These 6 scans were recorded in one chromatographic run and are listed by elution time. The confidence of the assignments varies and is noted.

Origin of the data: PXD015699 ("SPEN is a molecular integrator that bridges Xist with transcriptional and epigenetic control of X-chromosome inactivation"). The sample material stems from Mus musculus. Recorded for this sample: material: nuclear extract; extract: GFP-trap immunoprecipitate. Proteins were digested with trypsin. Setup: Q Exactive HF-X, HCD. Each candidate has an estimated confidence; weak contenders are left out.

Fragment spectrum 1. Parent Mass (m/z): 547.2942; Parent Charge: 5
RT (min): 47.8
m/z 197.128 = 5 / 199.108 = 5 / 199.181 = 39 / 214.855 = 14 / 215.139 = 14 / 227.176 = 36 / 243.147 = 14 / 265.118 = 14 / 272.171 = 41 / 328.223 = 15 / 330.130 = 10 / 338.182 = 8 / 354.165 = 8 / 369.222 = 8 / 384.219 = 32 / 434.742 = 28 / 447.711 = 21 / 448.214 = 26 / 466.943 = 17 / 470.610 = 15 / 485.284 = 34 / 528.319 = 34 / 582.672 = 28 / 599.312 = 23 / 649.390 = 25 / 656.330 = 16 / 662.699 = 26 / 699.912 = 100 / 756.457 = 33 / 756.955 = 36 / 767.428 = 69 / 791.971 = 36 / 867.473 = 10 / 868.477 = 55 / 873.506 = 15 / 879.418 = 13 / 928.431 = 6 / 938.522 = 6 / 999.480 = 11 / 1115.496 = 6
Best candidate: VAEELGMQEYAITNDKTKRPVALR
Certainty: very likely
Chemical formula: C118H198N34O38S
Neutral mass: 2731.435 Da
Labelled peaks: [(330.130, "internal-AEE"), (466.943, "y12+++"), (528.319, "y14+++"), (582.672, "y15+++"), (599.312, "b6"), (649.390, "y11++"), (699.912, "y12++"), (756.457, "y13++"), (756.955, "y13++ M+1"), (791.971, "y14++"), (873.506, "y15++")]

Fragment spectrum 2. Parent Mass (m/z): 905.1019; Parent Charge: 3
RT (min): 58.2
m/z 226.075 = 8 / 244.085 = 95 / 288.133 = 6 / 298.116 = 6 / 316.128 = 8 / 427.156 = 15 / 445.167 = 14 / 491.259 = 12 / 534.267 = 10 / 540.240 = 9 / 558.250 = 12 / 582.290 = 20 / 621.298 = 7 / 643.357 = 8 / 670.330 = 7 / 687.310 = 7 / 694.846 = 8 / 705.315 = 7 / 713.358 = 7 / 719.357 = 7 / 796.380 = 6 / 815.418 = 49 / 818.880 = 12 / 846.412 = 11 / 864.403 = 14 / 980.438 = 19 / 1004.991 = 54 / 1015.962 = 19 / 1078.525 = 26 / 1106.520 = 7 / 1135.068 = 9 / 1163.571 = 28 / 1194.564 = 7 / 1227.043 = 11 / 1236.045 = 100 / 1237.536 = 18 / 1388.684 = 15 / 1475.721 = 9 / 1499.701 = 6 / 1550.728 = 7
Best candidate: DGGGSALFPALHDSPGAPGGHPLNGQMR
Certainty: very likely
Chemical formula: C116H177N37O37S
Protein's organism: Mus musculus
Neutral mass: 2712.284 Da
Labelled peaks: [(427.156, "b6-H2O"), (445.167, "b6"), (534.267, "internal-PALHD"), (540.240, "b7-H2O"), (558.250, "b7"), (582.290, "y11++"), (621.298, "internal-PALHDS"), (687.310, "b8-H2O"), (694.846, "y14++"), (705.315, "b8"), (815.418, "y7"), (864.403, "y17++"), (1004.991, "y20++"), (1078.525, "y21++"), (1135.068, "y22++"), (1163.571, "y11"), (1388.684, "y14"), (1475.721, "y15"), (1550.728, "b17")]

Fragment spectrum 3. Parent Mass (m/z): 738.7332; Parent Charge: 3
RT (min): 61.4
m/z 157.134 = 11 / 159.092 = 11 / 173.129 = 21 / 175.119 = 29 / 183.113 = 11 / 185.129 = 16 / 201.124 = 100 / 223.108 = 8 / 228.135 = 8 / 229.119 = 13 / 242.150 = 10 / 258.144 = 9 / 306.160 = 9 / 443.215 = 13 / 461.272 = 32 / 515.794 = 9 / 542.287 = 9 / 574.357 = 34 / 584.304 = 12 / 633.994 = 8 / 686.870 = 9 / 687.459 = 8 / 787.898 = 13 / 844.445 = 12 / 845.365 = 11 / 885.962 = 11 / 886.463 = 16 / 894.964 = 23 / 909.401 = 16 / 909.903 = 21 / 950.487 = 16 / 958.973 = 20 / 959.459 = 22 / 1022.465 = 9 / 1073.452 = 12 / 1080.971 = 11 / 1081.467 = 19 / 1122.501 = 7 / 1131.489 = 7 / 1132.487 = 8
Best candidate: LAIQTISDNLDLRDDSRLR
Certainty: very likely
Chemical formula: C92H160N30O33
Protein's organism: Mus musculus
Neutral mass: 2213.178 Da
Labelled peaks: [(157.134, "a2"), (175.119, "y1"), (185.129, "b2"), (515.794, "y8++"), (686.870, "y11++"), (787.898, "y13++"), (844.445, "y14++"), (894.964, "y15++"), (950.487, "y16-NH3++")]

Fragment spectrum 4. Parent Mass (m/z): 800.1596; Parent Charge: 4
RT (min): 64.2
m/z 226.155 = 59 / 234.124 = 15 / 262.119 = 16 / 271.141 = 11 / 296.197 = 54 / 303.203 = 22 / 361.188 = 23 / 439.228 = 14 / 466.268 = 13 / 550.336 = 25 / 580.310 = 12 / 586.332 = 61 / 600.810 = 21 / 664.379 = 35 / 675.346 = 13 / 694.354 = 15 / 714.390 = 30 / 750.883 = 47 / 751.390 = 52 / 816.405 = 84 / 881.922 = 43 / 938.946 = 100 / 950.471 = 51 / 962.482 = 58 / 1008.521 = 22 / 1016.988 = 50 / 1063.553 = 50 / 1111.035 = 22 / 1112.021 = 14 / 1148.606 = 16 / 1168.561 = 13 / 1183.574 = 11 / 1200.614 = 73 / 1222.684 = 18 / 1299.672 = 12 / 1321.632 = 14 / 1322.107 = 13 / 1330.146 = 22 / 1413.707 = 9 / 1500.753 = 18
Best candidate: LSIPKPNLNSTGVNMMSNVHLQQNNYGVK
Certainty: near certain
Chemical formula: C137H225N41O43S2
Protein's organism: Mus musculus
Neutral mass: 3196.609 Da
Labelled peaks: [(226.155, "internal-PK"), (271.141, "internal-GVN"), (296.197, "b3-H2O"), (303.203, "y3"), (439.228, "internal-PNLN"), (466.268, "y4"), (550.336, "internal-PKPNL"), (580.310, "y5"), (600.810, "y10++"), (664.379, "internal-PKPNLN"), (694.354, "y6"), (750.883, "y13++"), (751.390, "y13++ M+1"), (816.405, "y14++"), (881.922, "y15++"), (938.946, "y16++"), (950.471, "y8"), (1016.988, "y18++"), (1063.553, "y9"), (1111.035, "y20++"), (1200.614, "y10"), (1222.684, "b12"), (1299.672, "y11"), (1321.632, "y24-NH3++"), (1330.146, "y24++"), (1500.753, "y13")]

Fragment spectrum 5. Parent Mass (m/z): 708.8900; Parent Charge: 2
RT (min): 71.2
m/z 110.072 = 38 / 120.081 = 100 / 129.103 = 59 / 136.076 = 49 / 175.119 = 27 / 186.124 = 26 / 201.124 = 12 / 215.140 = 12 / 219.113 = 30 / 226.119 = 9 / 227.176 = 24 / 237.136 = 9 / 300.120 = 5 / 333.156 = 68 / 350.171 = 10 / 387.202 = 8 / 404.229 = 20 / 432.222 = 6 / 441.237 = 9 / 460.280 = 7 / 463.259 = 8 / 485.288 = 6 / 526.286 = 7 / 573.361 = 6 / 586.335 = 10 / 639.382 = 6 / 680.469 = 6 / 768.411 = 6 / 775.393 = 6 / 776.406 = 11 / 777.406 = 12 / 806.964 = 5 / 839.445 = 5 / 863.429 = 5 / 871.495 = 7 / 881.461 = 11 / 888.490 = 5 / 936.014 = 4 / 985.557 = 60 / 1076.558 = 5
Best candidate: FANVPDSILLEAK
Certainty: near certain
Chemical formula: C65H105N15O20
Protein's organism: Mus musculus
Neutral mass: 1415.765 Da
Labelled peaks: [(120.081, "immonium F"), (129.103, "y1-H2O"), (201.124, "y2-NH3"), (219.113, "b2"), (227.176, "internal-IL"), (300.120, "internal-PDS"), (333.156, "b3"), (404.229, "a4"), (432.222, "b4"), (460.280, "y4"), (526.286, "internal-PDSIL"), (573.361, "y5"), (985.557, "y9")]

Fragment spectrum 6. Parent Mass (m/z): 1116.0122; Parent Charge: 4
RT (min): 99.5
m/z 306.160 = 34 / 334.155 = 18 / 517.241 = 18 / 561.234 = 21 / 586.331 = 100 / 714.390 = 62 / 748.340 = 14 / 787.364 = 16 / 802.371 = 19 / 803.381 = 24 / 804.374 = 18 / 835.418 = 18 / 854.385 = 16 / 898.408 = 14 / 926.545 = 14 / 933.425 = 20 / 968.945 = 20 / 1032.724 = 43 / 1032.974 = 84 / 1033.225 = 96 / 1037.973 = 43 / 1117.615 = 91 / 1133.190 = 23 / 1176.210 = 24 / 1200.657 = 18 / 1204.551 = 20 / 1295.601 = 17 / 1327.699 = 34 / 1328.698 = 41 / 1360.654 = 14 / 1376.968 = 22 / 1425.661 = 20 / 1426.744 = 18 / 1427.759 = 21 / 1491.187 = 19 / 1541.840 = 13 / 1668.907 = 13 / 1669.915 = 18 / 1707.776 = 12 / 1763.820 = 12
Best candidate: WFPFSNASGATSDLMESFWLLHAASPDNDESSKTESELTR
Certainty: toss-up
Neutral mass: 4460.020 Da
Labelled peaks: [(306.160, "a2"), (334.155, "b2"), (748.340, "y13++"), (835.418, "y7"), (854.385, "y15++"), (933.425, "y17++"), (968.945, "y18++"), (1032.724, "y38++++"), (1032.974, "y38++++ M+1"), (1033.225, "y38++++ M+2"), (1204.551, "y33+++"), (1360.654, "y24++"), (1425.661, "y39+++"), (1707.776, "y15")]